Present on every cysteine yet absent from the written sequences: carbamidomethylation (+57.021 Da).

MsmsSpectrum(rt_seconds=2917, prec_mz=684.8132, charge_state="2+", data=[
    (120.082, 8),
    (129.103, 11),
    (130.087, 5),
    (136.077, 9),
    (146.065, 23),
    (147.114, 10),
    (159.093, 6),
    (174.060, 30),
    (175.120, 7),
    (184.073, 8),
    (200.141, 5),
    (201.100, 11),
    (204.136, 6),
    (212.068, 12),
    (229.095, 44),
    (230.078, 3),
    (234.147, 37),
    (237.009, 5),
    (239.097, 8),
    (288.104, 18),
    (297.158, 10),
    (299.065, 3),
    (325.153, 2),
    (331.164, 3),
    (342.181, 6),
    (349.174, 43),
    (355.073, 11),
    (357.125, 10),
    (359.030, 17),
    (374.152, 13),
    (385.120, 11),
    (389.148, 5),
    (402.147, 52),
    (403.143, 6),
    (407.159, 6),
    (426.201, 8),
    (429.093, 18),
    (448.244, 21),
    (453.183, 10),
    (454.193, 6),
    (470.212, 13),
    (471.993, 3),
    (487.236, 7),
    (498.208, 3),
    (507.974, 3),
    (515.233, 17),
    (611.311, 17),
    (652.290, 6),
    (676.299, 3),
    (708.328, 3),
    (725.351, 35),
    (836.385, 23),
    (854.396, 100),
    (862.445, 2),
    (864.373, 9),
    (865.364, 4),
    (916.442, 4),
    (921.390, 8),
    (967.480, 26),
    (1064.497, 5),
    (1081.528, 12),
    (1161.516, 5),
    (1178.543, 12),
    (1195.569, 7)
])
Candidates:
- [Acetyl]-MNNIENYVDSK, almost certain
Modifications: acetylation on the N-terminus
Calculated mass: 1367.6027 Da
Mass error: +6.7 ppm
Bonds covered: 10 of 10
Taxon: Homo sapiens
Neutral mass: 1367.612 Da
Residues whose order the peaks leave open: none
Peak annotations: y1-H2O = 129.103, y1-NH3 = 130.087, immonium Y = 136.077, a1 = 146.065, y1 = 147.114, b1 = 174.060, int(NN-CO) = 201.100, int(NN) = 229.095, y2 = 234.147, b2 = 288.104, y3-H2O = 331.164, int(NNI) = 342.181, y3 = 349.174, a3 = 374.152, b3-NH3 = 385.120, int(ENY-H2O) = 389.148, b3 = 402.147, int(ENY) = 407.159, y4 = 448.244, a4 = 487.236, b4-NH3 = 498.208, b4 = 515.233, y5 = 611.311, prec-NH3++ = 676.299, y6-NH3 = 708.328, y6 = 725.351, y7-H2O = 836.385, y7 = 854.396, b7 = 921.390, y8 = 967.480, y9-NH3 = 1064.497, y9 = 1081.528, y10-NH3 = 1178.543, y10 = 1195.569

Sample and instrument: The sample was obtained from Homo sapiens. How were the ions fragmented? By HCD.